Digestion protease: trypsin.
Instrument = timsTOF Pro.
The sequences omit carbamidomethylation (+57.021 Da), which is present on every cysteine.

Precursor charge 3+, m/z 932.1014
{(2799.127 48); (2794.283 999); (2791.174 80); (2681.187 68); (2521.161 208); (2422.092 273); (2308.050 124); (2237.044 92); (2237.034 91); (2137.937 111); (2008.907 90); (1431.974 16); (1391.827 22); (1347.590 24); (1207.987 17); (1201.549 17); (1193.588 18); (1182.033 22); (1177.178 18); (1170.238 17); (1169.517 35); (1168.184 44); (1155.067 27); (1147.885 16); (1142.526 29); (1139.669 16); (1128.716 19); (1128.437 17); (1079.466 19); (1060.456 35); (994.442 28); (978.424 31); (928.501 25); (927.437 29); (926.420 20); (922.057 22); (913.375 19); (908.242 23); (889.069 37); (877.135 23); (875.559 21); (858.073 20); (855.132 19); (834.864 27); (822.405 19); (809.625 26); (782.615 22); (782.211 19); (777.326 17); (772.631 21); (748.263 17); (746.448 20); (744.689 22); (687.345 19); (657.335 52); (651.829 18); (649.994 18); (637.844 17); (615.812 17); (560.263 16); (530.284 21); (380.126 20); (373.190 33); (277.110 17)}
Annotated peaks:
2008.907 → y18
2137.937 → y19 +E
2308.050 → y21 +AV
2422.092 → y22 +N
2521.161 → y23 +V
2681.187 → y24 +C
373.190 → b3 +LCV
657.335 → b6 +NAV
926.420 → prec-NH3 3+
2794.283 → prec
Top candidate: LCVNAVEDCYIDKGESYTGSVSVTK
Reliability: very likely
Elemental formula: C118H188N30O44S2
Share of listed intensity explained: 58%
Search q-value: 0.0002
Observed mass: 2793.282 Da